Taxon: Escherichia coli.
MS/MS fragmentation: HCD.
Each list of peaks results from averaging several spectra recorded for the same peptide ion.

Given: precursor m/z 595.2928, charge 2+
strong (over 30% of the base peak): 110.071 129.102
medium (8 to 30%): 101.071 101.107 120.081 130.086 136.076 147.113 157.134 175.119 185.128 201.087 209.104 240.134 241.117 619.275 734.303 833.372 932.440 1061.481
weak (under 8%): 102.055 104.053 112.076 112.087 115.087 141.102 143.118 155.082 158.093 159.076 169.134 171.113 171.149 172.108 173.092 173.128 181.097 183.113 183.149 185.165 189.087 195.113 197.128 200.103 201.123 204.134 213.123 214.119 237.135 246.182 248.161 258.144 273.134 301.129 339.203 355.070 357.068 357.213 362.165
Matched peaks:
ion	m/z
y1 +R	175.119
y4 +FC(cam)H	619.275
y5 +D	734.303
y6 +V	833.372
y7 +V	932.440
y8 +E	1061.481
b2 +KE	258.144
b3 +V	357.213
y1-NH3	158.093
b2-H2O	240.134
b2-NH3	241.117
b3-H2O	339.203
a1	101.107
int VDF	362.165
imm E	102.055
imm H	110.071
imm R-NH3	112.087
imm F	120.081
Call: KEVVDFC(cam)HR
Match probability: 99%
Modifications: carbamidomethylation on C7 | Chemical formula: C51H80N16O15S | Calculated mass: 1188.5710 Da | Protein: D-tagatose-1,6-bisphosphate aldolase subunit GatY (gatY, P0C8J6) | Organism: Escherichia coli